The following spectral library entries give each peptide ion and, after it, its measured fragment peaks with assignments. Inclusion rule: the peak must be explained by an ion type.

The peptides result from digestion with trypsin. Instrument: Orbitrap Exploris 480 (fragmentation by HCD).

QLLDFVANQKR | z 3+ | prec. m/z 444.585
<pre>
101.071,"0.07" <a_1>
120.081,"0.41" <imm. F>
143.118,"0.09" <int. VA-CO>
171.112,"0.07" <int. VA>
175.119,"0.16" <y_1>
199.180,"0.23" <int. LL-CO>
201.123,"1.00" <int. LD-CO>
214.155,"0.16" <a_2>
227.175,"0.23" <int. LL>
229.118,"0.30" <int. LD>
235.107,"0.15" <int. DF-CO>
263.102,"0.15" <int. DF>
303.212,"0.06" <y_2>
308.679,"0.23" <y_5^2+>
358.214,"0.22" <y_6^2+>
431.276,"0.07" <y_3>
431.748,"0.35" <y_7^2+>
438.581,"0.36" <prec-H2O^3+>
452.249,"0.18" <b_4-H2O>
489.265,"0.60" <y_8^2+>
528.289,"0.07" <y_4-NH3>
545.315,"0.27" <y_4>
545.802,"0.28" <y_9^2+>
599.320,"0.40" <b_5-H2O>
616.352,"0.80" <y_5>
698.388,"0.09" <b_6-H2O>
715.418,"0.22" <y_6>
862.487,"0.07" <y_7>
977.523,"0.08" <y_8>
</pre>
Confidence in the match: very high